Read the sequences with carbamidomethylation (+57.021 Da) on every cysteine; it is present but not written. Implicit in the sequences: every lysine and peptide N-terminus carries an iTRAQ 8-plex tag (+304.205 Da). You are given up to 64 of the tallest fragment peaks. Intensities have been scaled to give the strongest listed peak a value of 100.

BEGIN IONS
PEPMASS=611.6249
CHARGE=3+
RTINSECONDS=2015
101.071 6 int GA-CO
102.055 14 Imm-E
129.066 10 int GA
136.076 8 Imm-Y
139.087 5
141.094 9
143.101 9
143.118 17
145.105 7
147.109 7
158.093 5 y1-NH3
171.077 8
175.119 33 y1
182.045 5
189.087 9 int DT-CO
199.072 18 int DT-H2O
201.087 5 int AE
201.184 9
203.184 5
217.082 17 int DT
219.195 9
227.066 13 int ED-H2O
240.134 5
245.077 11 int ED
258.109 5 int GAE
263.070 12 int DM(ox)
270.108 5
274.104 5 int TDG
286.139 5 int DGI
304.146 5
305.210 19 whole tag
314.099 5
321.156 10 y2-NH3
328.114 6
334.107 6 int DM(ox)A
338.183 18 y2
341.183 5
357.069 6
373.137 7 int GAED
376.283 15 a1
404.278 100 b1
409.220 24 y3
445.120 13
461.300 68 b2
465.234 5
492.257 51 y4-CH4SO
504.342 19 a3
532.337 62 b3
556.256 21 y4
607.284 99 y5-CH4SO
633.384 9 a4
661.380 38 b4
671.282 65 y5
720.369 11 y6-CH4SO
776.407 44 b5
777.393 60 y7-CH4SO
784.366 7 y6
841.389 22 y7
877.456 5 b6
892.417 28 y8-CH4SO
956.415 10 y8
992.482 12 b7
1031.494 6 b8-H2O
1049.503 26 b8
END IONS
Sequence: VGAEDTDGIDM(ox)AYR - 99%
Formula: C69[13C]7H121N20[15N]O29S
Monoisotopic mass: 1831.8565 Da
Error: -2.0 ppm
Matched intensity: 88%
Protein match: Alanine--tRNA ligase, cytoplasmic (Aars1, P50475)
Residues whose order the peaks leave open: none

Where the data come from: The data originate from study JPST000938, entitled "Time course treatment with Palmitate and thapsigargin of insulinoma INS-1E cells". The material is from Rattus rattus. The sample: material: INS-1E insulinoma cells; strain: INS-1E. Digestion enzyme: trypsin. Mass spectrometer: LTQ Orbitrap Velos. Fragmentation method: HCD.